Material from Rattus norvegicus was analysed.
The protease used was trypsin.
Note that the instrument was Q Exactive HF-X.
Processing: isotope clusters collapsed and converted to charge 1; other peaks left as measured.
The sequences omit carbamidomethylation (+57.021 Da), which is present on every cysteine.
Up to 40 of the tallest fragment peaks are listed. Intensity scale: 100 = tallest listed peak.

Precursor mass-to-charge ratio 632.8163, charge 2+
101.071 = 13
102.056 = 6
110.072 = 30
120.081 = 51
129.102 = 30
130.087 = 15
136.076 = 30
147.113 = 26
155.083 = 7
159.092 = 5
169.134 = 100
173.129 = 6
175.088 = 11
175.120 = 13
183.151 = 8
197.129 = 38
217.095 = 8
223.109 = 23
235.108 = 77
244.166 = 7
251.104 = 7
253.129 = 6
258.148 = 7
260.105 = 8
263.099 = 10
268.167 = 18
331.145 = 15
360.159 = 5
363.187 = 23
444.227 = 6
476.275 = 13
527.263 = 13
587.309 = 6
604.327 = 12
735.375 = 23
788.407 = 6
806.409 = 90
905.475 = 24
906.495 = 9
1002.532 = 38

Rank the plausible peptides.
DFPVAMQISEK
ID confidence: near certain

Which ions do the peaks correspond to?
| m/z | ion |
|---|---|
| 147.113 | y1+ +K |
| 363.187 | y3+ +SE |
| 476.275 | y4+ +I |
| 604.327 | y5+ +Q |
| 735.375 | y6+ +M |
| 806.409 | y7+ +A |
| 905.475 | y8+ +V |
| 1002.532 | y9+ +P |
| 263.099 | b2+ +DF |
| 360.159 | b3+ +P |
| 129.102 | y1-H2O+ |
| 130.087 | y1-NH3+ |
| 258.148 | y2-H2O+ |
| 587.309 | y5-NH3+ |
| 788.407 | y7-H2O+ |
| 235.108 | a2+ |
| 169.134 | internal PV-CO |
| 197.129 | internal PV |
| 260.105 | internal MQ |
| 268.167 | internal PVA |
| 331.145 | internal AMQ |
| 444.227 | internal AMQI |
| 527.263 | internal PVAMQ |
| 101.071 | Q immonium |
| 102.056 | E immonium |
| 120.081 | F immonium |